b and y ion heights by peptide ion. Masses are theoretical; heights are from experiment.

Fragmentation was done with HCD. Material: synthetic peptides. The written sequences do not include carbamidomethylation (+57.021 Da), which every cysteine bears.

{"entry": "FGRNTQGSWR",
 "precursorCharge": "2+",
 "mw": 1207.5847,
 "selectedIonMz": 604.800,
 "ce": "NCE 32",
 "ms2": [[175.12,1.000,"y1+"],[848.40,0.890,"y7+"],[361.20,0.391,"y2+"],[505.25,0.364,"y4+"],[734.36,0.276,"y6+"],[1034.48,0.269,"b9+"],[633.31,0.244,"y5+"],[704.35,0.182,"b6+"],[761.37,0.147,"b7+"],[576.29,0.136,"b5+"],[205.10,0.118,"b2+"],[531.27,0.101,"y9++"],[448.23,0.092,"y3+"],[475.24,0.077,"b4+"],[502.75,0.073,"y8++"]]}

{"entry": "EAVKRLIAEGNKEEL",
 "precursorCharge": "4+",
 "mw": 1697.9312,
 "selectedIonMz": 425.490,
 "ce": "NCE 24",
 "ms2": [[523.29,1.000,"b14+++"],[132.10,0.643,"y1+"],[591.34,0.392,"b11++"],[480.27,0.322,"b13+++"],[518.28,0.292,"y4+"],[505.80,0.162,"b9++"],[534.31,0.137,"b10++"],[201.09,0.127,"b2+"],[441.28,0.074,"b8++"],[632.33,0.074,"y5+"],[655.38,0.063,"b12++"],[689.35,0.062,"y6+"],[345.18,0.039,"y6++"],[405.76,0.038,"b7++"],[810.52,0.025,"b7+"],[300.16,0.024,"b3+"]]}

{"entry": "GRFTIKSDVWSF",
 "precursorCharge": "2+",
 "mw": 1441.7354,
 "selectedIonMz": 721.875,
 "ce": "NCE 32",
 "ms2": [[905.48,1.000,"b8+"],[575.33,0.488,"b5+"],[1004.55,0.441,"b9+"],[639.34,0.426,"b11++"],[453.25,0.409,"b8++"],[703.42,0.350,"b6+"],[253.12,0.296,"y2+"],[595.82,0.235,"b10++"],[502.78,0.196,"b9++"],[166.09,0.188,"y1+"],[439.20,0.136,"y3+"],[1190.63,0.123,"b10+"],[462.25,0.112,"b4+"],[790.46,0.098,"b7+"],[214.13,0.078,"b2+"],[395.73,0.049,"b7++"],[868.42,0.040,"y7+"],[538.27,0.039,"y4+"],[361.20,0.021,"b3+"],[352.22,0.016,"b6++"],[1229.62,0.011,"y10+"],[1277.66,0.009,"b11+"]]}

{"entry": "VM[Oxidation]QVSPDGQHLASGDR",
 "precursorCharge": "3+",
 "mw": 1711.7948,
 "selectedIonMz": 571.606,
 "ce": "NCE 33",
 "ms2": [[620.29,1.000,"y12++"],[576.77,0.854,"y11++"],[505.24,0.464,"y5+"],[247.11,0.455,"b2+"],[470.73,0.328,"y9++"],[618.32,0.328,"y6+"],[375.17,0.302,"b3+"],[755.38,0.253,"y7+"],[669.82,0.253,"y13++"],[1152.54,0.186,"y11+"],[175.12,0.185,"y1+"],[434.20,0.166,"y4+"],[378.19,0.153,"y7++"],[1239.57,0.124,"y12+"],[940.46,0.114,"y9+"],[733.85,0.104,"y14++"],[528.25,0.100,"y10++"],[347.17,0.074,"y3+"],[474.24,0.055,"b4+"],[1055.49,0.047,"y10+"],[883.44,0.034,"y8+"],[807.37,0.022,"y15++"],[561.27,0.020,"b5+"],[442.22,0.013,"y8++"],[958.43,0.012,"b9+"],[548.25,0.010,"b10++"],[290.15,0.009,"y2+"]]}

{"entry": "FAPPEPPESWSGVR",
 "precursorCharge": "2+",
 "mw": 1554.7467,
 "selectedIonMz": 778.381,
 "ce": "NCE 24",
 "ms2": [[669.33,1.000,"y12++"],[1014.50,0.049,"y9+"],[1240.60,0.034,"y11+"],[507.75,0.018,"y9++"],[620.80,0.012,"y11++"],[542.26,0.011,"b5+"],[219.11,0.009,"b2+"],[704.85,0.008,"y13++"],[1337.65,0.007,"y12+"],[316.17,0.005,"b3+"],[1143.54,0.005,"y10+"],[917.45,0.004,"y8+"],[175.12,0.003,"y1+"],[691.35,0.003,"y6+"],[1138.52,0.002,"b10+"],[413.22,0.002,"b4+"],[459.23,0.002,"y8++"],[604.32,0.001,"y5+"],[418.24,0.001,"y4+"],[820.39,0.001,"y7+"],[572.28,0.001,"y10++"],[639.31,0.001,"b6+"]]}

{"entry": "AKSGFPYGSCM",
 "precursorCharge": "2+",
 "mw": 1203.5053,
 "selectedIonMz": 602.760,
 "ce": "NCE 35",
 "ms2": [[310.09,1.000,"y2+"],[714.26,0.589,"y6+"],[150.06,0.541,"y1+"],[491.26,0.426,"b5+"],[448.22,0.331,"b9++"],[200.14,0.312,"b2+"],[751.38,0.151,"b7+"],[808.40,0.146,"b8+"],[895.43,0.139,"b9+"],[294.66,0.135,"b6++"],[588.31,0.125,"b6+"],[397.12,0.112,"y3+"],[617.21,0.110,"y5+"],[454.14,0.070,"y4+"],[344.19,0.063,"b4+"],[287.17,0.060,"b3+"],[376.19,0.054,"b7++"],[1055.46,0.041,"b10+"],[404.70,0.023,"b8++"],[1133.48,0.023,"y10+"]]}

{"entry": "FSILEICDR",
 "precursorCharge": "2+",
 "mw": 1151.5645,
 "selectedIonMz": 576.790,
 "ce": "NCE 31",
 "ms2": [[805.39,1.000,"y6+"],[692.30,0.831,"y5+"],[563.26,0.395,"y4+"],[918.47,0.321,"y7+"],[235.11,0.243,"b2+"],[1005.50,0.221,"y8+"],[450.18,0.174,"y3+"],[175.12,0.132,"y1+"],[348.19,0.075,"b3+"],[290.15,0.029,"y2+"],[403.20,0.024,"y6++"],[461.28,0.020,"b4+"],[459.74,0.014,"y7++"],[590.32,0.012,"b5+"]]}

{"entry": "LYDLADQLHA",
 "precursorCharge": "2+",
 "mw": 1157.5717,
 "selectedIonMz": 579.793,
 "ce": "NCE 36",
 "ms2": [[227.11,1.000,"y2+"],[882.43,0.421,"y8+"],[392.18,0.407,"b3+"],[654.32,0.315,"y6+"],[340.20,0.218,"y3+"],[583.28,0.196,"y5+"],[767.40,0.194,"y7+"],[277.15,0.182,"b2+"],[1045.49,0.104,"y9+"],[468.26,0.096,"y4+"],[819.39,0.014,"b7+"]]}

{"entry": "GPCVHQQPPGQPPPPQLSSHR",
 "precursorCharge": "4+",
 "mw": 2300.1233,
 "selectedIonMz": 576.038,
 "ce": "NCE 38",
 "ms2": [[824.44,1.000,"y7+"],[461.25,0.976,"y8++"],[593.77,0.829,"b11++"],[921.49,0.791,"y8+"],[558.30,0.677,"y10++"],[509.78,0.613,"y9++"],[807.36,0.586,"b7+"],[486.24,0.503,"y4+"],[599.33,0.425,"y5+"],[175.12,0.417,"y1+"],[529.75,0.374,"b10++"],[452.71,0.346,"b8++"],[155.08,0.344,"b2+"],[1018.54,0.249,"y9+"],[412.72,0.247,"y7++"],[727.38,0.240,"y6+"],[679.30,0.203,"b6+"],[1115.60,0.173,"y10+"],[501.23,0.163,"b9++"],[399.21,0.155,"y3+"],[551.24,0.147,"b5+"],[404.18,0.132,"b7++"],[315.11,0.126,"b3+"],[340.15,0.101,"b6++"],[642.30,0.094,"b12++"],[312.18,0.086,"y2+"],[747.89,0.079,"y14++"],[1058.48,0.078,"b10+"],[200.11,0.045,"y3++"]]}